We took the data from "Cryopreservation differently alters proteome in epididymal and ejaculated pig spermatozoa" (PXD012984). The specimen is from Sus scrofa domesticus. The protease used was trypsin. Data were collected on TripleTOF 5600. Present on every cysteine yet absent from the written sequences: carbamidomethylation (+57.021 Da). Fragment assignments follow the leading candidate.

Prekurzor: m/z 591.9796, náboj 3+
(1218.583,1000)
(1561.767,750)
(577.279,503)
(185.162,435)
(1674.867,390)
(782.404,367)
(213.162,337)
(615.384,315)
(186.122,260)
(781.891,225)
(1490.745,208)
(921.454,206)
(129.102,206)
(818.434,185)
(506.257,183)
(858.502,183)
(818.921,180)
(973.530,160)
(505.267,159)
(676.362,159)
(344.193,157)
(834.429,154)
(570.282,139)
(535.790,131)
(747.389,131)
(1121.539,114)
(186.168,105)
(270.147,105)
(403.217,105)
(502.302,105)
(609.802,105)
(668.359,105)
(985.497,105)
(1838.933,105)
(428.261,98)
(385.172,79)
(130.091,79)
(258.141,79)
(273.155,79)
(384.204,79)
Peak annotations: 506.26 -> y4, 577.28 -> y5, 676.36 -> y6, 747.39 -> y7, 834.43 -> y8, 921.45 -> y9, 1121.54 -> y11, 1218.58 -> y12, 609.80 -> y12^2, 1490.75 -> y15, 1561.77 -> y16, 1674.87 -> y17, 213.16 -> b2, 428.26 -> b5, 129.10 -> y1-H2O, 258.14 -> y2-H2O, 505.27 -> b11-H2O^2, 185.16 -> a2, 273.16 -> SGK internal, 344.19 -> ASGK internal, 385.17 -> PAES internal, 186.17 -> a2 13C
Candidate: VLASGKPAESSAVAETEK
ID confidence: 99%
Calculated mass: 1772.9156 Da; Precursor mass error: +0.8 ppm; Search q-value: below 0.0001; From protein: NADH dehydrogenase [ubiquinone] 1 alpha subcomplex subunit 7 (NDUFA7, A0A8W4F7N8); Observed mass: 1772.917 Da